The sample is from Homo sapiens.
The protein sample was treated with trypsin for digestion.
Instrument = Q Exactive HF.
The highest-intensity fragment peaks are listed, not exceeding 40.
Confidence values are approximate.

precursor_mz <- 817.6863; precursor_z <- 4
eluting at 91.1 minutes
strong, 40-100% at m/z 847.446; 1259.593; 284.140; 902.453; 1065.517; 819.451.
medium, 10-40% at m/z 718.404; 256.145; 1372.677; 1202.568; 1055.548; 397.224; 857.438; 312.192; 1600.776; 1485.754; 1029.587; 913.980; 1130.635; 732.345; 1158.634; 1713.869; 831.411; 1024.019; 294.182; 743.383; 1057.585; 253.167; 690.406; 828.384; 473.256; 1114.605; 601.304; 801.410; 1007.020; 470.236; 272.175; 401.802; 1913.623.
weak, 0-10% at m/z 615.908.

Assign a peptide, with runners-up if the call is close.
{"IRFPGFEPLTPWILDLLGHYAVMNNPTR": 0.99}

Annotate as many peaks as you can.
{"601.30": "y5", "732.35": "y6", "831.41": "y7", "902.45": "y8", "1065.52": "y9", "1202.57": "y10", "1259.59": "y11", "1372.68": "y12", "1485.75": "y13", "743.38": "y13^2", "1600.78": "y14", "1713.87": "y15", "857.44": "y15^2", "913.98": "y16^2", "1007.02": "y17^2", "1055.55": "y18^2", "718.40": "b6", "847.45": "b7", "1057.59": "b9", "1158.63": "b10", "470.24": "y4-NH3", "253.17": "b2-NH3", "690.41": "a6", "819.45": "a7", "1029.59": "a9", "1130.64": "a10", "256.15": "int PW-CO", "284.14": "int PW", "294.18": "int PLT-H2O", "312.19": "int PLT", "397.22": "int PWI"}